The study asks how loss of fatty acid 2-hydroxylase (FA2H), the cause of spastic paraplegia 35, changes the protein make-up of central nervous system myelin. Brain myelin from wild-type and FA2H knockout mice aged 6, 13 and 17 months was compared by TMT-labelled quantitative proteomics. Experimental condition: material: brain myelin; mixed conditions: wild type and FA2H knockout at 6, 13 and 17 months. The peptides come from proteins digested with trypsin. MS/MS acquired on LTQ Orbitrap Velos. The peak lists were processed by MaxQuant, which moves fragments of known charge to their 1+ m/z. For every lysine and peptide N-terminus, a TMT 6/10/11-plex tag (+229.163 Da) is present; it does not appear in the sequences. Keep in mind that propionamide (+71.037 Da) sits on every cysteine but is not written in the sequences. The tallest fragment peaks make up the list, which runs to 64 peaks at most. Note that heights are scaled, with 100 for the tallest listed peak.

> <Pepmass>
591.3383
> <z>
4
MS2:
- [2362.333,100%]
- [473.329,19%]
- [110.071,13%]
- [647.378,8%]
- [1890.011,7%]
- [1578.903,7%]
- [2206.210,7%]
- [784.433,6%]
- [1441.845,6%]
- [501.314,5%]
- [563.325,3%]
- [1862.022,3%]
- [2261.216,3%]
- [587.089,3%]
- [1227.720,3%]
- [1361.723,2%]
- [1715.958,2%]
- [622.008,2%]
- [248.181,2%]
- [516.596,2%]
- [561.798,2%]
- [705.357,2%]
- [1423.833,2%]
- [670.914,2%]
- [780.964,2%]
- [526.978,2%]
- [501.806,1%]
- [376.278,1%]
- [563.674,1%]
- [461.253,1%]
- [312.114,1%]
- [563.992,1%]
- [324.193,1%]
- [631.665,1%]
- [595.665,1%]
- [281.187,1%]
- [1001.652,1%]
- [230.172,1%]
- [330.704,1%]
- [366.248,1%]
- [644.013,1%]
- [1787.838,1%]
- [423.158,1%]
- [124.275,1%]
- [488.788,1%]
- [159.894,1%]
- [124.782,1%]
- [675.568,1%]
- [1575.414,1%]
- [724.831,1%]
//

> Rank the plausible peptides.
EKWVPEITHHCPK, 99%

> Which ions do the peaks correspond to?
2362.333 p, 473.329 y2, 110.071 imm. H, 647.378 y3, 1890.011 b11, 1578.903 b9, 784.433 y4, 1441.845 b8, 501.314 b4++, 1862.022 a11, 587.089 p-NH3++++, 1227.720 b6, 1361.723 y9, 1715.958 b10, 1423.833 b8-H2O, 670.914 b7++, 780.964 b9-H2O++, 526.978 b9+++, 376.278 y1, 461.253 y5++, 324.193 y3++, 230.172 whole tag

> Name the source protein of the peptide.
Cell division control protein 42 homolog (Cdc42, P60766), residues 95 to 107.